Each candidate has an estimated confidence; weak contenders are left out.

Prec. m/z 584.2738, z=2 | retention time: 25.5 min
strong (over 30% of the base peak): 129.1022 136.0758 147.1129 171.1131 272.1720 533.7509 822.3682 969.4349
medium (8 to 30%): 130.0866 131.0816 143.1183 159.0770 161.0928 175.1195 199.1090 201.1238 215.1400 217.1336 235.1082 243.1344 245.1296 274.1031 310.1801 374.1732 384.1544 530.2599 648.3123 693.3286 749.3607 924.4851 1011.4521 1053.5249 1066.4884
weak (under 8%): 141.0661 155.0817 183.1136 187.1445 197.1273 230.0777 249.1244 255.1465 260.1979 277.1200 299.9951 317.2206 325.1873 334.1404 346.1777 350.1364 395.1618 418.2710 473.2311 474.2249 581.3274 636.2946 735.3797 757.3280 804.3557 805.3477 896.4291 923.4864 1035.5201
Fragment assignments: y1 +K 147.1129 | y2 +Y 310.1801 | y3 +Y 473.2311 | y4 +G 530.2599 | y5 +Y 693.3286 | y6 +E 822.3682 | y7 +F 969.4349 | y8 +P 1066.4884 | y8++ 533.7509 | b2 +TP 199.1090 | b3 +F 346.1777 | y1-H2O 129.1022 | y1-NH3 130.0866 | y6-H2O 804.3557 | y6-NH3 805.3477 | a2 171.1131 | int. PF-CO 217.1336 | int. PF 245.1296 | int. FE-CO 249.1244 | int. FE 277.1200 | int. EYG 350.1364 | int. PFE 374.1732 | int. YGY 384.1544 | imm. Y 136.0758
Matches:
#1 TPFEYGYYK (confident, 99%)
PTMs: none | Elemental formula: C58H74N10O16 | Calculated mass: 1166.5284 Da | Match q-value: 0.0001 | Precursor neutral mass: 1166.533 Da | Order taken from the database: none
Likely interfering peptide: SADFTNFDPR (2+), giving b2 159.0770 | y1 175.1195 | y2 272.1720 | b3 274.1031 | y5 648.3123 | y6 749.3607 | y7 896.4291 | y8 1011.4521

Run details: The sample: organism: Plasmodium falciparum; strain: NF54; extract: streptavidin pull-down of biotinylated proteins; method: nanoLC-MS/MS Orbitrap Exploris 480 DDA positive mode. Enzymatic digestion was performed using trypsin. Ions fragmented via HCD.